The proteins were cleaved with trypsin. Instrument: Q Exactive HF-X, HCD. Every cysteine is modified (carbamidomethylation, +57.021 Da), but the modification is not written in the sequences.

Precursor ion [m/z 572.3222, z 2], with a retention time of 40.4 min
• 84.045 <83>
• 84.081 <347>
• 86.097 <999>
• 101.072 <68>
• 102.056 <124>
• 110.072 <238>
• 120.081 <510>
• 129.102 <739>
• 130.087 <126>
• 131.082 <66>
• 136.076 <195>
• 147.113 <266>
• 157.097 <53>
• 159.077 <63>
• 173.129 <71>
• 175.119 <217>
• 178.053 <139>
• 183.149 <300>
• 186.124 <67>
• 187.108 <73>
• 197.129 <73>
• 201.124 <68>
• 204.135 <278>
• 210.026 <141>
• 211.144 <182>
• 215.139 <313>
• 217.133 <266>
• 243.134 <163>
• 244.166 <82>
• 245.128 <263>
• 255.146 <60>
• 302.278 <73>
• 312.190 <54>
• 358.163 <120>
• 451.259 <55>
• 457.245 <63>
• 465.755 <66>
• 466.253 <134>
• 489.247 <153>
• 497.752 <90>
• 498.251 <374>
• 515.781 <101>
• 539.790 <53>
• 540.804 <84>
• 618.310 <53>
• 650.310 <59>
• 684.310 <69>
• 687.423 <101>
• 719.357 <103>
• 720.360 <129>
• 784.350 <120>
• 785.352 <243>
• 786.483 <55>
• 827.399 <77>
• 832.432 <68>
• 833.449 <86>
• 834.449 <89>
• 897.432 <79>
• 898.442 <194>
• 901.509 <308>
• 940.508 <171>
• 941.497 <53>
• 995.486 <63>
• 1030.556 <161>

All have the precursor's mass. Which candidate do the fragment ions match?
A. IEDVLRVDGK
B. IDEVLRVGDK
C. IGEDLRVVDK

Best fit: A
Matches (b and y ions) = 11 for A, 6 for B and 3 for C.

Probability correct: 99%
Matched peaks: 84.045: Imm-E-H2O, 84.081: Imm-K-NH3, 86.097: Imm-L/I, 102.056: Imm-E, 129.102: y1-H2O, 130.087: y1-NH3, 147.113: y1, 186.124: y2-H2O, 187.108: y2-NH3, 204.135: y2, 215.139: a2, 243.134: b2, 358.163: b3, 451.259: y8^2, 515.781: y9^2, 687.423: y6, 786.483: y7, 901.509: y8, 940.508: b8, 1030.556: y9